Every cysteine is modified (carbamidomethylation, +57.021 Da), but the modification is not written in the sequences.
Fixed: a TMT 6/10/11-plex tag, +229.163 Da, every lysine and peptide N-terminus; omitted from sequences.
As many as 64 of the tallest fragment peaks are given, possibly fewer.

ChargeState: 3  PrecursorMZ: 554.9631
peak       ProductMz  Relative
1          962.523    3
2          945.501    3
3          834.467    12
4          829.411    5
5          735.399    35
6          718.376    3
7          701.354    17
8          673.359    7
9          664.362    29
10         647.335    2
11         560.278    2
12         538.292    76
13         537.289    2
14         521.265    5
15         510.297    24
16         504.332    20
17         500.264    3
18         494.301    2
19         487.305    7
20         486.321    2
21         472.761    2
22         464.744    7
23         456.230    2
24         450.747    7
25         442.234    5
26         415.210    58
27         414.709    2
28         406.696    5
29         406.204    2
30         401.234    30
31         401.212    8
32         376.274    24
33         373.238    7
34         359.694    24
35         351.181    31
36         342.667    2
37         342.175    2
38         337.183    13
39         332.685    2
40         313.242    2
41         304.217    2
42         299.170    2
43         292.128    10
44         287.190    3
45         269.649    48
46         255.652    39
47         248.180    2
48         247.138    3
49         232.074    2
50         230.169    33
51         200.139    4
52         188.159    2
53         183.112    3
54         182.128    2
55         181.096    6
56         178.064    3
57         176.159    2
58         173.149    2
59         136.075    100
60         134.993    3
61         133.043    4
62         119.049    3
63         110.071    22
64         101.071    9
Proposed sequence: GNHYQVACQK
Confidence: secure
PTMs: only the fixed ones
Monoisotopic mass: 1661.8714 Da
Error: -2.3 ppm
Intensity explained: 85%
Bond coverage: 9 of 9
Protein's organism: Mus musculus
Residues the ladder does not order: none
Fragment matches: 376.274 y(1) +K, 504.332 y(2) +Q, 664.362 y(3) +C, 332.685 y(3)²⁺, 735.399 y(4) +A, 834.467 y(5) +V, 962.523 y(6) +Q, 287.190 b(1) +G, 401.234 b(2) +N, 538.292 b(3) +H, 269.649 b(3)²⁺, 701.354 b(4) +Y, 351.181 b(4)²⁺, 829.411 b(5) +Q, 415.210 b(5)²⁺, 464.744 b(6)²⁺ +V, 500.264 b(7)²⁺ +A, 486.321 y(2)-H2O, 487.305 y(2)-NH3, 647.335 y(3)-NH3, 718.376 y(4)-NH3, 359.694 y(4)-NH3²⁺, 945.501 y(6)-NH3, 521.265 b(3)-NH3, 342.175 b(4)-H2O²⁺, 342.667 b(4)-NH3²⁺, 406.204 b(5)-H2O²⁺, 406.696 b(5)-NH3²⁺, 456.230 b(6)-NH3²⁺, 373.238 a(2), 510.297 a(3), 673.359 a(4), 232.074 int. AC, 292.128 int. YQ, 299.170 int. QVA, 101.071 Q immonium, 110.071 H immonium, 133.043 C(cam) immonium, 136.075 Y immonium, 230.169 tag ion

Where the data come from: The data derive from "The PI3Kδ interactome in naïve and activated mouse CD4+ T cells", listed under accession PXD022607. The origin of the sample is Mus musculus. Sample details: material: CD4+ T cell blasts; extract: streptavidin affinity purification; mixed: p110δ-AviTag vs control pull-down, unstimulated vs TCR-stimulated. Digestion enzyme: trypsin. Instrument: Q Exactive Plus, HCD.